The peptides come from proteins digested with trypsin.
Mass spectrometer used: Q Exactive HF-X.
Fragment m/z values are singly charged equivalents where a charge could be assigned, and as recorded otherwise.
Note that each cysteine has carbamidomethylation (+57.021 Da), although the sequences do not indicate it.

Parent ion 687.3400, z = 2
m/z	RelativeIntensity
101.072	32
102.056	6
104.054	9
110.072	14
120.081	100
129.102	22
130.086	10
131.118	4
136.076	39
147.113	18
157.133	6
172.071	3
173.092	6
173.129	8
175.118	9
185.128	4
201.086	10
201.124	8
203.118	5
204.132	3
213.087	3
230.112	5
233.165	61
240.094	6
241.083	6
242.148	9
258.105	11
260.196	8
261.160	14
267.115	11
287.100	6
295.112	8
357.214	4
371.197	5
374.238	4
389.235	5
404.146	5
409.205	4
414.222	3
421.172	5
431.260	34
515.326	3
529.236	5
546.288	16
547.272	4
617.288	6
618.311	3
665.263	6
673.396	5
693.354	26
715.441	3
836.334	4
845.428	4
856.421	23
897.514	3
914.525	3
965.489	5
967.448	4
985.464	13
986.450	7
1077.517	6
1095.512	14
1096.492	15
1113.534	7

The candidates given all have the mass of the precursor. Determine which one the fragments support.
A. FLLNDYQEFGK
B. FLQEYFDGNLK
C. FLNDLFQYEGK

Option B: FLQEYFDGNLK.

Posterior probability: 0.99
Labelled peaks:
m/z 147.113: y1
m/z 260.196: y2
m/z 374.238: y3
m/z 431.260: y4
m/z 546.288: y5
m/z 693.354: y6
m/z 856.421: y7
m/z 985.464: y8
m/z 261.160: b2
m/z 129.102: y1-18
m/z 130.086: y1-17
m/z 357.214: y3-17
m/z 967.448: y8-18
m/z 1095.512: y9-18
m/z 233.165: a2
m/z 172.071: internal GN
m/z 242.148: internal LQ
m/z 287.100: internal DGN
m/z 421.172: internal QEY
m/z 101.072: immonium Q
m/z 102.056: immonium E
m/z 120.081: immonium F
m/z 136.076: immonium Y